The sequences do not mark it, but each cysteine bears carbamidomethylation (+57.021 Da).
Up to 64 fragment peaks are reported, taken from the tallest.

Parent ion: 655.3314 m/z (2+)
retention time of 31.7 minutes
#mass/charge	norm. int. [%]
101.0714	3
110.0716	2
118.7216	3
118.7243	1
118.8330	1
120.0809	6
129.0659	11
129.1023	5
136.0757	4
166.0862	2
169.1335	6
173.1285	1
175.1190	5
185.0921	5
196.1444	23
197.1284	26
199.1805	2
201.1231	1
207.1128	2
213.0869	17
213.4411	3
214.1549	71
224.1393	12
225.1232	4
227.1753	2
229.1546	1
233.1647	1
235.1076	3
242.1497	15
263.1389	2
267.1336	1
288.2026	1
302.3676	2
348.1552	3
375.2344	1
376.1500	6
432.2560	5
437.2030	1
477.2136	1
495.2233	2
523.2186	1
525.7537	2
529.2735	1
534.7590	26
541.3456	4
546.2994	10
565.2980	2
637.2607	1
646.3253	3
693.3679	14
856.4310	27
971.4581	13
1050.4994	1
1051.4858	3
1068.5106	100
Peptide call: QIPDYFNGSIR
Estimated confidence: 0.99
Modified residues: none
Molecular formula: C59H88N16O18
Calculated mass: 1308.6463 Da
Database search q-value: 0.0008
Observed mass: 1308.648 Da
Peptide ends: one end was not made by the enzyme
Residues whose order the peaks leave open: Q1-I2
Peak identities: y9 1068.5106, a2 214.1549, y7 856.4310, y9++ 534.7590, internal PD 213.0869, b2 242.1497, y6 693.3679, y8 971.4581, b2-H2O 224.1393, y5 546.2994, internal PDY 376.1500, immonium F 120.0809, y4 432.2560, y1 175.1190, internal PD-CO 185.0921, immonium Y 136.0757, b2-NH3 225.1232, parent-H2O++ 646.3253, a1 101.0714, y9-NH3 1051.4858, y9-H2O++ 525.7537, internal PDYFN 637.2607, y2 288.2026, y9-H2O 1050.4994, internal PDYF 523.2186, internal SI-CO 173.1285, y3 375.2344, y5-NH3 529.2735, internal SI 201.1231, b4-NH3 437.2030

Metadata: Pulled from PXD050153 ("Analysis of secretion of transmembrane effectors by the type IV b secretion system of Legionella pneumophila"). The sample was obtained from Legionella pneumophila. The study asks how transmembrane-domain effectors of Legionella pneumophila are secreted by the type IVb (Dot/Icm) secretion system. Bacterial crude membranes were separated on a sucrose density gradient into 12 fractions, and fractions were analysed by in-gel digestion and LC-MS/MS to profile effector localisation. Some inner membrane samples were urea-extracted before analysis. Proteolytic enzyme: trypsin. Instrument: Q Exactive (fragmentation by HCD).